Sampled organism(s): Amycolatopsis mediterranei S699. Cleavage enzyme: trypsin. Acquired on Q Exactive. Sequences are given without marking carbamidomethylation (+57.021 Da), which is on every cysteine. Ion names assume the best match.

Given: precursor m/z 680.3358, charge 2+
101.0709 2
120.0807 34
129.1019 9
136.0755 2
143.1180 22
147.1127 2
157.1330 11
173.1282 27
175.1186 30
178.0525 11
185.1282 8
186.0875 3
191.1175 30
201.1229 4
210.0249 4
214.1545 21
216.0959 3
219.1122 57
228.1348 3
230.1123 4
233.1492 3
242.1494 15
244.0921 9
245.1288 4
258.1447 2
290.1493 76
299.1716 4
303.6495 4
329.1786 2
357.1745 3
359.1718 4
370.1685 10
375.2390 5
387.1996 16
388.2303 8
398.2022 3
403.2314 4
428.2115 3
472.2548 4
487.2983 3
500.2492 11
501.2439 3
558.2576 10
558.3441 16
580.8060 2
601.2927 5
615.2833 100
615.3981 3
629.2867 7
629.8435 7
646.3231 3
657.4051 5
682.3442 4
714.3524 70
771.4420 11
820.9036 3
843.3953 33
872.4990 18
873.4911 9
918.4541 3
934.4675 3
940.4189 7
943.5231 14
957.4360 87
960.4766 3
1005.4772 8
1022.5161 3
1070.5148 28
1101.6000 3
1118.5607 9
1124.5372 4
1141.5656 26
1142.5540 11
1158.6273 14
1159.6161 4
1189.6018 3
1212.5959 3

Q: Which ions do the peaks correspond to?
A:
immonium F 120.0807
int. AL-CO 157.1330
y(1) 175.1186
int. AL 185.1282
a(2) 191.1175
int. NE-CO 216.0959
b(2) 219.1122
int. LN 228.1348
int. NE 244.0921
b(3) 290.1493
int. ALN 299.1716
int. LNE 357.1745
y(3)-NH3 370.1685
a(4) 375.2390
y(3) 387.1996
b(4) 403.2314
int. ALNE 428.2115
b(5)-NH3 500.2492
y(4) 501.2439
y(5) 558.2576
y(6) 615.2833
b(6)-NH3 629.2867
b(6) 646.3231
y(7) 714.3524
y(8) 843.3953
y(9)-NH3 940.4189
y(9) 957.4360
b(11) 1070.5148
y(11)-NH3 1124.5372
y(11) 1141.5656
y(12) 1212.5959

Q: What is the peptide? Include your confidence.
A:
#1 FAALNEVGGNPDR | 0.99

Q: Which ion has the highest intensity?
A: For m/z 615.2833, the assignment is y(6): the last 6 residues (GGNPDR), charge 1+.

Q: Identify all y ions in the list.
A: y1, y3, y4, y5, y6, y7, y8, y9, y11 and y12.

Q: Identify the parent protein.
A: Maltooligosyl trehalose synthase (RAM_13175, A0A9R0NV42), residues 433 to 445.